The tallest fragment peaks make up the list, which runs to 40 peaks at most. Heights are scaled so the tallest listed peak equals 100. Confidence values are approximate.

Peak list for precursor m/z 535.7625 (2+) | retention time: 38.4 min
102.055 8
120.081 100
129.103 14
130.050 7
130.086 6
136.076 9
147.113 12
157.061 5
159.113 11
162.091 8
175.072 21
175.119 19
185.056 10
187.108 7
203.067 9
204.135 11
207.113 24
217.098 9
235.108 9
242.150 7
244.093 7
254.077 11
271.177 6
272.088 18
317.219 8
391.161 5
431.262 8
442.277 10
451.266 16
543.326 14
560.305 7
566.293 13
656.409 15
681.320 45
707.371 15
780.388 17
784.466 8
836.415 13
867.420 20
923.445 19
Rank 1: FSEFENLGK
How sure: firm
Precursor error: +2.3 ppm
Specificity: one end was not made by the enzyme
Residues whose order the peaks leave open: none
Annotated peaks:
immonium F	120.081
a2	207.113
y8	923.445
y6	707.371
y1-H2O	129.103
y7	836.415
y1	147.113
y2	204.135
b2	235.108
b2-H2O	217.098
y4	431.262
immonium E	102.055
y3	317.219
y5	560.305
int. EN	244.093
y2-NH3	187.108
y1-NH3	130.086
int. FEN	391.161

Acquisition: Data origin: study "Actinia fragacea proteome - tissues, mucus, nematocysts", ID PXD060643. The sample is from Actinia fragacea. Sample conditions: extract: SDT buffer protein extract, trypsin digest. Digested with trypsin. The peptide ions were fragmented by HCD; the mass spectrometer was Q Exactive HF.